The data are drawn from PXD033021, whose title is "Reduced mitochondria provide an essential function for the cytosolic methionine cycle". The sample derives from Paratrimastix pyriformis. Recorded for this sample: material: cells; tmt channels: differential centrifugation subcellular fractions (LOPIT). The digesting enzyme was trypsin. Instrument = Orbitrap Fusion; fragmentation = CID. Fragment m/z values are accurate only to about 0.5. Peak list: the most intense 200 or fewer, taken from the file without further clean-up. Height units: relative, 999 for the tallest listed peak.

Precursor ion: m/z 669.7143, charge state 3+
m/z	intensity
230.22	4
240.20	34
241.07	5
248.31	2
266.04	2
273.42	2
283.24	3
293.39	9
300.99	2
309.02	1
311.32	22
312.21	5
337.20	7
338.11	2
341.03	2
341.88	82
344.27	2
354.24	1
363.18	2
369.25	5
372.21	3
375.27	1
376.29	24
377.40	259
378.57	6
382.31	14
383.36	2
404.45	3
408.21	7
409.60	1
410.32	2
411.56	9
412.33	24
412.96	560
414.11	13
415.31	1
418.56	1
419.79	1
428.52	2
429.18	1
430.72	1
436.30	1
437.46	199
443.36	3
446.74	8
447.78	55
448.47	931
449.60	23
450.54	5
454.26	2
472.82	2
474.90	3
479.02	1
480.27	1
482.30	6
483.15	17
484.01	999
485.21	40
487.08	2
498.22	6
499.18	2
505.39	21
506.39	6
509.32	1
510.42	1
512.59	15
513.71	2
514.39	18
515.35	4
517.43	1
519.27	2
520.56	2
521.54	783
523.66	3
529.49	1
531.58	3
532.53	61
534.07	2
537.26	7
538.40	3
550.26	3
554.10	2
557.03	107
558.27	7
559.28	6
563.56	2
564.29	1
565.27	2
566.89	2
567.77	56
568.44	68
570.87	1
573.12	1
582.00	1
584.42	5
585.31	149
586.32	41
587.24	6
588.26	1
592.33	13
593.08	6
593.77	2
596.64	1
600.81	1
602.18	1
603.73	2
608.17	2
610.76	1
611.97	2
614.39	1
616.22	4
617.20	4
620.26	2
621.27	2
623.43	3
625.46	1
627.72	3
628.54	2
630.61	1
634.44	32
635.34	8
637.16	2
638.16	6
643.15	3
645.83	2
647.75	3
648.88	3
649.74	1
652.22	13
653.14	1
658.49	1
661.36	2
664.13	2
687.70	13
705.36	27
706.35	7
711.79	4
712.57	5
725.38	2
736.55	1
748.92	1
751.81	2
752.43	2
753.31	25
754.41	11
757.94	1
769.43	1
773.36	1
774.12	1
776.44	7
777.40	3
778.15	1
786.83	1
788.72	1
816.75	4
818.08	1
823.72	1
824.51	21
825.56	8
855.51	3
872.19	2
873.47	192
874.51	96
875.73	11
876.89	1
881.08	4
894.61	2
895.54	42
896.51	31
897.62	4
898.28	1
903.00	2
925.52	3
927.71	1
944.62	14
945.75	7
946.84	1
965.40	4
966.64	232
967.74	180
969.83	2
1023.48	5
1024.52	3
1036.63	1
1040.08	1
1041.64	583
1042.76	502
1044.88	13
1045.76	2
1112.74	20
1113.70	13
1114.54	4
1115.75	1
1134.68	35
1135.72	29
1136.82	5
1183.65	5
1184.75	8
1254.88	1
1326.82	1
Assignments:
y1 +K(+229.16): 376.29
y2 +E: 505.39
y3 +E: 634.44
y4 +A: 705.36
y6 +PA: 873.47
y6(2+): 437.46
y8 +PA: 1041.64
y8(2+): 521.54
y9 +A: 1112.74
y9(2+): 557.03
b5: 585.31
b6(2+) +P: 341.88
b7(2+) +A: 377.40
b8 +A: 824.51
b8(2+): 412.96
b9 +A: 895.54
b9(2+): 448.47
b10 +A: 966.64
b10(2+): 484.01
b11(2+) +P: 532.53
b12 +A: 1134.68
b12(2+): 567.77
y2+i: 506.39
b5+i: 586.32
y3+i: 635.34
y4+i: 706.35
b8+i: 825.56
y6+i: 874.51
b9+i: 896.51
b10+i: 967.74
y9+i: 1113.70
b12+i: 1135.72
Peptide call: (+229.16)-AAAAAPAAAAPAPAAEEK(+229.16) - 99%
Molecular formula: C83[13C]8H149N21[15N]2O27 | Error: +0.4 ppm | Explained intensity: 81% | Backbone bonds with an ion: 12 of 17 | Protein match: Nascent polypeptide-associated complex subunit beta (PAPYR_10044, A0ABQ8U6W8) | Residues: 137-154 | Taxon: Paratrimastix pyriformis | Measured neutral mass: 2006.121 Da | Termini: one end was not made by the enzyme